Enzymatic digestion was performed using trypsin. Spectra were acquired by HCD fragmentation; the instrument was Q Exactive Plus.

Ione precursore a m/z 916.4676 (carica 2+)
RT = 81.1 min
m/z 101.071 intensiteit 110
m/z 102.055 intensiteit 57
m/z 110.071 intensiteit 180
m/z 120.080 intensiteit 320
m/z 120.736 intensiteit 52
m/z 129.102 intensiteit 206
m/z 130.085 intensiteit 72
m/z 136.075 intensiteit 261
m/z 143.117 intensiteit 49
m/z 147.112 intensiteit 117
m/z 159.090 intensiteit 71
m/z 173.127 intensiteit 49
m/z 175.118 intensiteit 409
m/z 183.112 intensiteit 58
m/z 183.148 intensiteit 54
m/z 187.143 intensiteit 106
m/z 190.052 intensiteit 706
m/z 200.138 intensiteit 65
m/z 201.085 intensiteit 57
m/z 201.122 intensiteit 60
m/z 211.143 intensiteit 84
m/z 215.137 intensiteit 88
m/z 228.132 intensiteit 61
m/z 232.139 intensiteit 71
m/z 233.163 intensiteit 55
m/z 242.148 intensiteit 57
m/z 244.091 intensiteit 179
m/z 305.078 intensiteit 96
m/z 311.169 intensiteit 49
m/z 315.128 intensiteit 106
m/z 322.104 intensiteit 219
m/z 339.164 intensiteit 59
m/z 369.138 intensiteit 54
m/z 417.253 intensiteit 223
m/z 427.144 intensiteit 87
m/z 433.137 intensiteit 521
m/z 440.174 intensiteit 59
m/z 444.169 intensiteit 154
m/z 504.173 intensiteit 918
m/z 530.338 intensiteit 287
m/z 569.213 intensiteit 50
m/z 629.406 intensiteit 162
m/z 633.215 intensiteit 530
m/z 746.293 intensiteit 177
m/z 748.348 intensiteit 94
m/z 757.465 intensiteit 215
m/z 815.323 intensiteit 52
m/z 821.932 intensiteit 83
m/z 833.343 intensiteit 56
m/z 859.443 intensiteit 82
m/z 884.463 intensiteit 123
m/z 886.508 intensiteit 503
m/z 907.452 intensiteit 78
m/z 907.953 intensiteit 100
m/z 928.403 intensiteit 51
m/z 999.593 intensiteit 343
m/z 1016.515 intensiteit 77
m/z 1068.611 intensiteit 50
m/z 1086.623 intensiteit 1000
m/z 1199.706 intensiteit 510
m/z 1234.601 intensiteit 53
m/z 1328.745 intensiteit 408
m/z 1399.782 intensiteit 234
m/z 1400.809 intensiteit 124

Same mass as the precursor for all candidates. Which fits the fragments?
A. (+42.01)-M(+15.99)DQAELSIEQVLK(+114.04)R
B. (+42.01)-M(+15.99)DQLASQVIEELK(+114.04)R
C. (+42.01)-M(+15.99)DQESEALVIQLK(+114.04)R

Answer: A
b and y ion matches: 18 for A, 8 for B and 8 for C.

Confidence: 99%
Peak annotations: imm(Q) at 101.071; imm(E) at 102.055; int(LS-CO) at 173.127; y1 at 175.118; int(LS-H2O) at 183.112; b1 at 190.052; int(QV-CO) at 200.138; int(AE) at 201.085; int(LS) at 201.122; int(QV) at 228.132; int(DQ) at 244.091; b2 at 305.078; int(DQA) at 315.128; b3-CH4SO at 369.138; y2 at 417.253; b3 at 433.137; b4-CH4SO at 440.174; int(DQAE) at 444.169; b4 at 504.173; y3 at 530.338; b5-CH4SO at 569.213; y4 at 629.406; b5 at 633.215; b6 at 746.293; y5 at 757.465; b7-H2O at 815.323; y13++ at 821.932; precursor-CH4SO++ at 884.463; y6 at 886.508; precursor-H2O++ at 907.452; precursor-NH3++ at 907.953; b8-H2O at 928.403; y7 at 999.593; y8-H2O at 1068.611; y8 at 1086.623; y9 at 1199.706; y10 at 1328.745; y11 at 1399.782